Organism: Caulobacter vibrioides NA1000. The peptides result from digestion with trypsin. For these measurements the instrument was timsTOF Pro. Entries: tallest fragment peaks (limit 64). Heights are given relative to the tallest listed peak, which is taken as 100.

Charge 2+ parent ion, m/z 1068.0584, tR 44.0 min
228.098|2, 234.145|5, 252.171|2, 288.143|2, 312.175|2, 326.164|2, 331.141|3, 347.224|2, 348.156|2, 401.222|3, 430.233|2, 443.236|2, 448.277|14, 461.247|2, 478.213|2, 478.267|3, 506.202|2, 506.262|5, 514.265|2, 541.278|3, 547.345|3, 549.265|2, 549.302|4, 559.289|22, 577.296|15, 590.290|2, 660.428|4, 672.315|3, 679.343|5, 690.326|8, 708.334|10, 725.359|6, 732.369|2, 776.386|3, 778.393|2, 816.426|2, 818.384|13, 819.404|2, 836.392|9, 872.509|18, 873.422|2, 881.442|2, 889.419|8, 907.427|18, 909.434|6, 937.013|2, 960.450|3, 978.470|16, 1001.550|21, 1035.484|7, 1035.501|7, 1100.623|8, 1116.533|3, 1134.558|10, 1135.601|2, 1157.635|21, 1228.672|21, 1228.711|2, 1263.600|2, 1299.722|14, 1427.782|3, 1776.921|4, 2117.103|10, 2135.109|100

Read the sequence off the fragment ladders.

Precursor m/z = 1068.0584, charge = 2+, neutral mass = 2134.102 Da.

The y series goes from the C-terminus, and its starting value is water plus a proton (19.018):
y2 234.145: +215.127 = a gap (could be K + S, in either order)
y3 347.224: +113.079 = L/I
y4 448.277: +101.053 = T
y5 547.345: +99.068 = V
y6 660.428: +113.083 = L/I
y8 872.509: +212.081 = a gap (could be D + P, in either order)
y9 1001.550: +129.041 = E
y10 1100.623: +99.073 = V
y11 1157.635: +57.012 = G
y12 1228.672: +71.037 = A
y13 1299.722: +71.050 = A
y14 1427.782: +128.060 = Q
y 1776.921: +349.139 = a gap (could be W + Y, in either order)
From the final y ion to the whole peptide (MH+): 358.19 = a gap (residues unknown)

b series, reading in from the N-terminus, initial value a proton (1.007):
b 506.262: +505.255 = a gap (residues unknown)
b 577.296: +71.034 = A
b 708.334: +131.038 = M
b 836.392: +128.058 = Q
b 907.427: +71.035 = A
b 978.470: +71.043 = A
b 1035.501: +57.031 = G
b 1134.558: +99.057 = V
b 1263.600: +129.042 = E

b 506.262 plus y 1776.921 differs from the neutral mass plus two protons by 147.07 = F

Partial sequence: [358.19]FAMQAAGVE[212.081]LVTL[215.127]. Read L as L or I.

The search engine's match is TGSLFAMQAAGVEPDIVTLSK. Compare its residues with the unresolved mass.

358.19: TGSL, 358.185 by calculation
212.081: PD, 212.080 by calculation
215.127: SK, 215.127 by calculation
Peptide mass: 2134.098 Da (calculated).

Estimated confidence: 0.99
Peaks accounted for: 228.10 b3-H2O; 234.15 y2; 331.14 AMQ internal; 347.22 y3; 448.28 y4; 478.21 FAMQ internal; 478.27 a5; 506.26 b5; 547.35 y5; 549.30 a6; 559.29 b6-H2O; 577.30 b6; 660.43 y6; 690.33 b7-H2O; 708.33 b7; 818.38 b8-H2O; 836.39 b8; 872.51 y8; 889.42 b9-H2O; 907.43 b9; 960.45 b10-H2O; 978.47 b10; 1001.55 y9; 1035.50 b11; 1100.62 y10; 1116.53 b12-H2O; 1134.56 b12; 1157.64 y11; 1228.67 y12; 1263.60 b13; 1299.72 y13; 1427.78 y14; 1776.92 y17; 2135.11 precursor